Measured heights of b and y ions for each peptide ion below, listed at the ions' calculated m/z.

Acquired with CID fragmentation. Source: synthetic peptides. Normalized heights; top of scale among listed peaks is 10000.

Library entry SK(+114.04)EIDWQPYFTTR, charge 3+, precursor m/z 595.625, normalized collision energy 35
276.167:100 [y2+]  330.177:400 [b2+]  377.214:400 [y3+]
392.703:8198 [y6++]  437.209:2300 [b6++]  456.732:500 [y7++]
459.220:300 [b3+]  501.238:6299 [b7++]  524.283:1400 [y4+]
549.764:600 [b8++]  572.304:700 [b4+]  607.285:100 [y9++]
631.296:600 [b9++]  687.346:1899 [y5+]  704.830:200 [b10++]
728.349:400 [y11++]  755.354:100 [b11++]  784.399:10000 [y6+]
849.418:100 [y12++]  873.410:600 [b6+]  912.457:100 [y7+]
1001.469:2400 [b7+]

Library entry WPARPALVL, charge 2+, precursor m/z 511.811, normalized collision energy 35
231.170:900 [y2+]  256.142:200 [b4++]  284.139:300 [b2+]
355.176:100 [b3+]  396.729:800 [b7++]  418.771:800 [y8++]
446.264:10000 [b8++]  668.445:200 [y6+]  679.367:200 [b6+]
739.482:1100 [y7+]  792.452:1801 [b7+]  836.535:1899 [y8+]
891.520:1300 [b8+]

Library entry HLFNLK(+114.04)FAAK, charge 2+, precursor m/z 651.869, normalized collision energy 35
218.150:300 [y2+]  251.150:3899 [b2+]  289.187:400 [y3+]
398.219:500 [b3+]  436.255:1100 [y4+]  507.780:100 [b7++]
512.262:400 [b4+]  526.798:300 [y8++]  543.298:100 [b8++]
578.817:500 [b9++]  583.340:1300 [y9++]  625.346:1300 [b5+]
678.393:1300 [y5+]  791.477:700 [y6+]  867.484:900 [b6+]
905.520:2400 [y7+]  1014.552:600 [b7+]  1052.589:10000 [y8+]
1085.589:1000 [b8+]  1156.626:1300 [b9+]  1165.673:1500 [y9+]

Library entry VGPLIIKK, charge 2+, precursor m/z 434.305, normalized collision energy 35
147.113:968 [y1+]  157.097:484 [b2+]  254.150:323 [b3+]
275.208:323 [y2+]  356.260:10000 [y6++]  367.234:968 [b4+]
384.771:4839 [y7++]  388.292:968 [y3+]  480.318:806 [b5+]
501.376:1451 [y4+]  593.402:645 [b6+]  614.460:323 [y5+]
711.513:1290 [y6+]  721.497:1290 [b7+]  768.534:968 [y7+]

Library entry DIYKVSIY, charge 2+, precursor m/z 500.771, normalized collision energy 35
182.081:1801 [y1+]  229.118:2900 [b2+]  295.165:500 [y2+]
382.197:200 [y3+]  386.716:200 [y6++]  392.182:400 [b3+]
410.234:200 [b7++]  443.258:100 [y7++]  481.266:400 [y4+]
520.277:300 [b4+]  609.361:1400 [y5+]  619.345:500 [b5+]
706.377:800 [b6+]  772.424:10000 [y6+]  819.461:4900 [b7+]

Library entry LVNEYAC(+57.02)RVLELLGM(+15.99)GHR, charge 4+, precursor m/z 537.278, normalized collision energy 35
185.103:1177 [y3++]  213.160:1177 [b2+]  509.934:588 [y13+++]
521.279:588 [y9++]  564.289:1372 [y14+++]  573.256:784 [y5+]
607.303:1569 [y15+++]  645.317:10000 [y16+++]  648.864:392 [y11++]
674.340:196 [b11++]  678.340:1569 [y17+++]  845.929:392 [y14++]

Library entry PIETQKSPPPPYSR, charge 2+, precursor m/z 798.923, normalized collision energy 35
340.187:500 [b3+]  441.234:300 [b4+]  522.267:300 [y4+]
538.293:100 [b10++]  569.293:1899 [b5+]  619.320:800 [y5+]
629.333:500 [y11++]  693.854:800 [y12++]  697.388:2500 [b6+]
716.373:1300 [y6+]  750.396:300 [y13++]  784.420:3401 [b7+]
813.425:10000 [y7+]  881.473:400 [b8+]  900.457:6201 [y8+]
978.525:300 [b9+]  1028.552:1801 [y9+]  1075.578:200 [b10+]
1156.611:900 [y10+]  1257.659:400 [y11+]  1386.701:100 [y12+]
1422.726:200 [b13+]

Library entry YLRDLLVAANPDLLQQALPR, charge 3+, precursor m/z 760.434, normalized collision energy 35
272.172:2500 [y2+]  385.256:1500 [y3+]  456.293:400 [y4+]
508.300:300 [b9++]  565.322:500 [b10++]  575.833:1100 [y10++]
584.352:400 [y5+]  613.848:200 [b11++]  671.362:300 [b12++]
703.891:300 [y13++]  712.410:700 [y6+]  727.904:900 [b13++]
774.451:100 [b6+]  784.446:400 [b14++]  825.494:500 [y7+]
873.519:300 [b7+]  912.504:900 [b16++]  924.023:100 [y17++]
938.578:300 [y8+]  944.556:200 [b8+]  948.023:3701 [b17++]
1004.565:10000 [b18++]  1015.594:300 [b9+]  1053.091:200 [b19++]
1053.605:400 [y9+]  1129.636:400 [b10+]  1150.658:700 [y10+]

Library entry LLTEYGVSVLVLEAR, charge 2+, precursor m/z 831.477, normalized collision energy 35
246.156:700 [y2+]  328.223:200 [b3+]  375.199:2400 [y3+]
457.266:600 [b4+]  488.283:4299 [y4+]  587.351:4500 [y5+]
603.348:400 [y11++]  620.329:1400 [b5+]  667.869:100 [y12++]
677.350:500 [b6+]  700.435:6099 [y6+]  718.393:1801 [y13++]
774.935:200 [y14++]  776.419:3201 [b7+]  799.504:3101 [y7+]
863.451:800 [b8+]  886.536:10000 [y8+]  962.519:1200 [b9+]
985.604:2000 [y9+]  1042.625:7700 [y10+]  1075.603:1899 [b10+]
1174.672:2000 [b11+]  1205.689:3501 [y11+]  1287.756:1300 [b12+]
1334.731:800 [y12+]  1416.798:500 [b13+]  1435.779:900 [y13+]
1487.836:200 [b14+]

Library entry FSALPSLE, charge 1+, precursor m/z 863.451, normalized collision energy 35
261.145:300 [y2+]  348.177:100 [y3+]  419.229:200 [b4+]
445.229:10000 [y4+]  516.282:200 [b5+]  558.313:800 [y5+]
603.314:700 [b6+]  629.350:300 [y6+]  716.383:3401 [y7+]